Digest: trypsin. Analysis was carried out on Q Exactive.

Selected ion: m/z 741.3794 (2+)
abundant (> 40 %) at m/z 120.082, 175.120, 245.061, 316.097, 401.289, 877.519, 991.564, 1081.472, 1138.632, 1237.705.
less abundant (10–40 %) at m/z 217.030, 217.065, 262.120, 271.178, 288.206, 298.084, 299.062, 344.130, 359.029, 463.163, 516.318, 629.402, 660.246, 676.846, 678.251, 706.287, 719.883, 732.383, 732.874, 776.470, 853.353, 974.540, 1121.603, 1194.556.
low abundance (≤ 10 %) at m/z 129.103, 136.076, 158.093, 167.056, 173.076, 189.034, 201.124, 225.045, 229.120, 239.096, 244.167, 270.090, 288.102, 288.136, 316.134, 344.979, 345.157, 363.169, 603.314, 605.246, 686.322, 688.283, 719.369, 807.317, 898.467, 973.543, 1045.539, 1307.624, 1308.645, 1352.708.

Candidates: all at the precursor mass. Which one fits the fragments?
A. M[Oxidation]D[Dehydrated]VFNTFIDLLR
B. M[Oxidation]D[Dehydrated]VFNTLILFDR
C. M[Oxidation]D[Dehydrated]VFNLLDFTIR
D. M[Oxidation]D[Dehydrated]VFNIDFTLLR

M[Oxidation]D[Dehydrated]VFNTFIDLLR, candidate A.

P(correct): 0.90
Matched peaks: 175.120 y(1) | 288.206 y(2) | 401.289 y(3) | 516.318 y(4) | 629.402 y(5) | 776.470 y(6) | 877.519 y(7) | 991.564 y(8) | 1138.632 y(9) | 1237.705 y(10) | 245.061 b(2) | 344.130 b(3) | 605.246 b(5) | 706.287 b(6) | 853.353 b(7) | 1081.472 b(9) | 1194.556 b(10) | 158.093 y(1)-NH3 | 271.178 y(2)-NH3 | 973.543 y(8)-H2O | 974.540 y(8)-NH3 | 1121.603 y(9)-NH3 | 688.283 b(6)-H2O | 217.065 a(2) | 316.134 a(3) | 732.383 prec-H2O(2+) | 732.874 prec-NH3(2+) | 201.124 internal ID-CO | 229.120 internal ID | 262.120 internal FN | 345.157 internal FNT-H2O | 363.169 internal FNT | 120.082 Imm-F